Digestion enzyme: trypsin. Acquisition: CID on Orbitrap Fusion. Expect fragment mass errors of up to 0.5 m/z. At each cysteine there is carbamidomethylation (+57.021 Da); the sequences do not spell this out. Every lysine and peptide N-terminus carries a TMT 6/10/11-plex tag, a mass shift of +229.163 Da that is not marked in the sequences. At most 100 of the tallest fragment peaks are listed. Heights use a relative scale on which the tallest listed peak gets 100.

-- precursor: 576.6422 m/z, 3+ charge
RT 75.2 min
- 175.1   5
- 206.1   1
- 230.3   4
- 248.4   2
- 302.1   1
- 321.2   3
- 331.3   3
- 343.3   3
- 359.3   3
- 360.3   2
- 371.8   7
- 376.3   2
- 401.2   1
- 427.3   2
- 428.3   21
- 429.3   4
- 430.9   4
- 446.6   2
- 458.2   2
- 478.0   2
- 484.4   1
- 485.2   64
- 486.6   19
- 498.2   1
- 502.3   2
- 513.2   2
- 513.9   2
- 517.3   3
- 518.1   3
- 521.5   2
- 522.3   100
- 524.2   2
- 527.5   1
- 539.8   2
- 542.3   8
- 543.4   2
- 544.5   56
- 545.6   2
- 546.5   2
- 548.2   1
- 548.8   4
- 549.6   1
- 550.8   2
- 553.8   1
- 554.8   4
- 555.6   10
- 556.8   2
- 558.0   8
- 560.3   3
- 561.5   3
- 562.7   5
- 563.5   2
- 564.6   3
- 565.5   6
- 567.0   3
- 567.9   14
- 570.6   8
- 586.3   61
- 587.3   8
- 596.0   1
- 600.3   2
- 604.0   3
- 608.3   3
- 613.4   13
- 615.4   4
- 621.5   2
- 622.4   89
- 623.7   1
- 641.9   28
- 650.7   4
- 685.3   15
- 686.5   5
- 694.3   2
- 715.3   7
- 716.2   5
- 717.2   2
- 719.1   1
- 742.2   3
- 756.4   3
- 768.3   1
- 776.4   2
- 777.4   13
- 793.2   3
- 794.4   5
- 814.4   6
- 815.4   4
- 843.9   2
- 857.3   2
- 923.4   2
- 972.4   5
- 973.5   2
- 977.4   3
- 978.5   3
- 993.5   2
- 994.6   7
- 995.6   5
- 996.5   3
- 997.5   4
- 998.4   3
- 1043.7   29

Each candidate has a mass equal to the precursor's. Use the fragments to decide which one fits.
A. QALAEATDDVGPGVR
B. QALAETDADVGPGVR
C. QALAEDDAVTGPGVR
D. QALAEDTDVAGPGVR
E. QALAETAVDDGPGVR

C
Matched b and y ions by option: 12 for A, 11 for B, 16 for C, 12 for D and 14 for E.

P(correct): 99%
Explained peaks: 522.3 -> b_8^2 | 622.4 -> b_10^2 | 485.2 -> y_5 | 586.3 -> y_6 | 1043.7 -> b_8 | 641.9 -> b_11-H2O^2 or y_13-NH3^2 | 428.3 -> y_4 | 486.6 -> b_7^2 | 685.3 -> y_7 | 613.4 -> b_4 | 777.4 -> b_14^2 | 587.3 -> y_6 13C | 558.0 -> y_11^2 | 542.3 -> b_3 | 175.1 -> y_1 | 972.4 -> b_7 | 686.5 -> y_7 13C | 343.3 -> y_7^2 | 756.4 -> y_8 | 543.4 -> b_3 13C | 973.5 -> b_7 13C